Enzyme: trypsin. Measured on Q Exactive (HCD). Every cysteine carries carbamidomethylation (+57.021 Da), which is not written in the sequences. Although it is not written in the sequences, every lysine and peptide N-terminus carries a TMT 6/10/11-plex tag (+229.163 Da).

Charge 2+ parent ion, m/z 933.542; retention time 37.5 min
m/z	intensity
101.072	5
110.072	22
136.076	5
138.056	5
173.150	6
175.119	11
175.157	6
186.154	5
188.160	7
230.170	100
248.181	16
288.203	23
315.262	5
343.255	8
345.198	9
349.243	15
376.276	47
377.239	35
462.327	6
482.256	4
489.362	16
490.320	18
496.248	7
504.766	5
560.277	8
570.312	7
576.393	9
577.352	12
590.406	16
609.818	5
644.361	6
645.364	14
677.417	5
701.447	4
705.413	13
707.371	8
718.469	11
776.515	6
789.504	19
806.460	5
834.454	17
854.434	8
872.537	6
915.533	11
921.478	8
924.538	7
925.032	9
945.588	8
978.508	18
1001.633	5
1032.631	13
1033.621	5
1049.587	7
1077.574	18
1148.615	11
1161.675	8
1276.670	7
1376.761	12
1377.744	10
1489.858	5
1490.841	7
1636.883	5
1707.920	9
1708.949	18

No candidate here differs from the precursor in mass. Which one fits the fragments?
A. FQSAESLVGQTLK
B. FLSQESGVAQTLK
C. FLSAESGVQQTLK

B, sequence FLSQESGVAQTLK. Matches among the b and y ions: 9 for A, 22 for B and 15 for C.

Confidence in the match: confident, 99%
Peak annotations:
230.170 cleaved tag
376.276 y1
377.239 b1
789.504 y5
490.320 b2
978.508 b7
1077.574 b8
834.454 b5
489.362 y2
590.406 y3
349.243 a1
645.364 y10 2+
705.413 b4
1032.631 y8
1376.761 y11
577.352 b3
718.469 y4
1148.615 b9
1377.744 b11
925.032 p-NH3 2+
921.478 b6
945.588 y7
1161.675 y9
1276.670 b10
1049.587 a8
924.538 p-H2O 2+
462.327 a2
1489.858 y12
677.417 a4
101.072 immonium Q
806.460 a5
701.447 y4-NH3